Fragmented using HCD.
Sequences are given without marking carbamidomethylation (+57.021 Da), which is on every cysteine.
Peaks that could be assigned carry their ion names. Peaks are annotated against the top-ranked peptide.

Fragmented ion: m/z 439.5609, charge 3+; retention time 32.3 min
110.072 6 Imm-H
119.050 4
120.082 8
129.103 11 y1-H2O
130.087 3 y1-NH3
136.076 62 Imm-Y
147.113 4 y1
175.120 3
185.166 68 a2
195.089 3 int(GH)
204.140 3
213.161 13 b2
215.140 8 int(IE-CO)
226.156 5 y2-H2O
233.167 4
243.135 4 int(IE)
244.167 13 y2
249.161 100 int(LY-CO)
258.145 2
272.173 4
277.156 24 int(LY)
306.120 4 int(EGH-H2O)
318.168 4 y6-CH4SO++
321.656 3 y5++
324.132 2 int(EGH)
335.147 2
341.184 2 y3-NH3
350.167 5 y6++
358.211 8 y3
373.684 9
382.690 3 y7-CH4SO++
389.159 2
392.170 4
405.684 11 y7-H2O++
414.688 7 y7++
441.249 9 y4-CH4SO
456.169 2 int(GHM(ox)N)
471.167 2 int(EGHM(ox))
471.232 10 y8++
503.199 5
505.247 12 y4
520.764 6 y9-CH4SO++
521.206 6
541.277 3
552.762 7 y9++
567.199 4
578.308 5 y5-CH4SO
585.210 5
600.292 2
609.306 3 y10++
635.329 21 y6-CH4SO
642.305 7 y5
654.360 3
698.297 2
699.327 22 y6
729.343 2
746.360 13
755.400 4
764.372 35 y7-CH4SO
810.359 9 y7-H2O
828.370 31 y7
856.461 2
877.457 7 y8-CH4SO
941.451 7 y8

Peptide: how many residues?
A total of 11 residues.

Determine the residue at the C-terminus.
K = lysine.

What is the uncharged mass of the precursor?
By the relation M = (m/z − 1.00728) × 3, M is 1315.661 Da.

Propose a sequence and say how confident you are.
VLYIEGHM(ox)NPK
Est. probability: 99%

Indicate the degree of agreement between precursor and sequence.
Theory gives m/z 439.5604; the error is then +1.1 ppm.

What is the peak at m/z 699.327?
Ion: y6. m/z: 699.327. Corresponds to the last 6 residues (GHMNPK), charge 1+.

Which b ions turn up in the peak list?
b2.